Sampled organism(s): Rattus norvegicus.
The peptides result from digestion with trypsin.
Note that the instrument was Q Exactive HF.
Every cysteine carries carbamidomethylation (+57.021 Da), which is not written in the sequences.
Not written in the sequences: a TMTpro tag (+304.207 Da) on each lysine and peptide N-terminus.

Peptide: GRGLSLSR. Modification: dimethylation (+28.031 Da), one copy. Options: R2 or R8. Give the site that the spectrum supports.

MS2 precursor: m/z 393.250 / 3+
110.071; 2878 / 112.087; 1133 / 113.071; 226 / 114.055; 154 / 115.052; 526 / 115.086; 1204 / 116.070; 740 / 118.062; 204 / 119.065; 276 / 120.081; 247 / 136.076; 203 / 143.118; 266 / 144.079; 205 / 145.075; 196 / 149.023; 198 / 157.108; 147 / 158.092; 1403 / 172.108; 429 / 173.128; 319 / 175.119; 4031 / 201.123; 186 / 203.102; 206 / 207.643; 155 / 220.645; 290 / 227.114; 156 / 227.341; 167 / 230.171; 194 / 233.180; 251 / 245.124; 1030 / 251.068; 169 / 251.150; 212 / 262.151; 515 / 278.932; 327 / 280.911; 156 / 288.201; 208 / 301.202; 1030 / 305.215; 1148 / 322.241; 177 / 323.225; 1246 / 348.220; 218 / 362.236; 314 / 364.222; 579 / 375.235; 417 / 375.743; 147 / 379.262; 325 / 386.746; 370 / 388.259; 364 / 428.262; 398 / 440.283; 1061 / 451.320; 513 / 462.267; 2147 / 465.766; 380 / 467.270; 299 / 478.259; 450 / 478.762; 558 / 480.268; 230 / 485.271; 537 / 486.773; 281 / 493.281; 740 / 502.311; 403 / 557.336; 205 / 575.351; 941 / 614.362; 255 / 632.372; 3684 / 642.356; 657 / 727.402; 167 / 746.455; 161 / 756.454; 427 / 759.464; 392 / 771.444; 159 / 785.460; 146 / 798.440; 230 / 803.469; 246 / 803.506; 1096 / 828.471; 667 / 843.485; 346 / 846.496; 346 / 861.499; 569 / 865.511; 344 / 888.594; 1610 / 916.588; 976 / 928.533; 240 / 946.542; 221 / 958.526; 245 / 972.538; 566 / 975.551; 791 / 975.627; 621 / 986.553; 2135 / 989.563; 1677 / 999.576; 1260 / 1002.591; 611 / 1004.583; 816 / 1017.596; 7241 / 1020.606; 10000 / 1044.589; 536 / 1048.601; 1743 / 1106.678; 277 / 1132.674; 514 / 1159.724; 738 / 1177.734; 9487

The modification is on R2: GR[Dimethyl]GLSLSR. ion(s): y(1)+ at 175.119, y(4)+ at 462.267 and y(6)+ at 632.372 | fits: R2 | does not fit: R8.

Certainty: 0.90
Assignments: 112.087 immonium R-NH3 | 157.108 y(1)-H2O+ | 158.092 y(1)-NH3+ | 175.119 y(1)+ | 245.124 y(2)-NH3+ | 262.151 y(2)+ | 305.215 whole tag | 362.236 b(1)+ | 375.235 y(3)+ | 462.267 y(4)+ | 502.311 b(7)++ | 557.336 y(5)-H2O+ | 575.351 y(5)+ | 614.362 y(6)-H2O+ | 632.372 y(6)+ | 803.506 b(5)+ | 888.594 a(6)+ | 916.588 b(6)+ | 1177.734 prec+